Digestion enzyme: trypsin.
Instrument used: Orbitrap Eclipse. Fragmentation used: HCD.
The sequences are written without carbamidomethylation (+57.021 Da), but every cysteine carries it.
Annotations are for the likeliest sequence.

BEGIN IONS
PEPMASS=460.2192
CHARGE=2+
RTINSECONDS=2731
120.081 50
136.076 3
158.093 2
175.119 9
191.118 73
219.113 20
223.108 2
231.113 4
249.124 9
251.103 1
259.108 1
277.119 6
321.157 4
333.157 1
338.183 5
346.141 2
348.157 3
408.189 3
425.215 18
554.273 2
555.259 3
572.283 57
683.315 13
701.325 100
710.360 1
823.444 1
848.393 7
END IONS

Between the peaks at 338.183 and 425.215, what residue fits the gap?
Between the peaks lies a gap of 87.032, matching serine (S), for which the residue mass is 87.032.

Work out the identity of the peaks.
175.119	y1
338.183	y2
425.215	y3
572.283	y4
701.325	y5
848.393	y6
219.113	b2
348.157	b3
158.093	y1-NH3
321.157	y2-NH3
408.189	y3-NH3
554.273	y4-H2O
555.259	y4-NH3
683.315	y5-H2O
191.118	a2
223.108	internal SY-CO
249.124	internal FE-CO
251.103	internal SY
259.108	internal FE-H2O
277.119	internal FE
120.081	Imm-F
136.076	Imm-Y

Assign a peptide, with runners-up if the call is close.
AFEFSYR
Confidence in the match: 0.99
Alternative assignments: none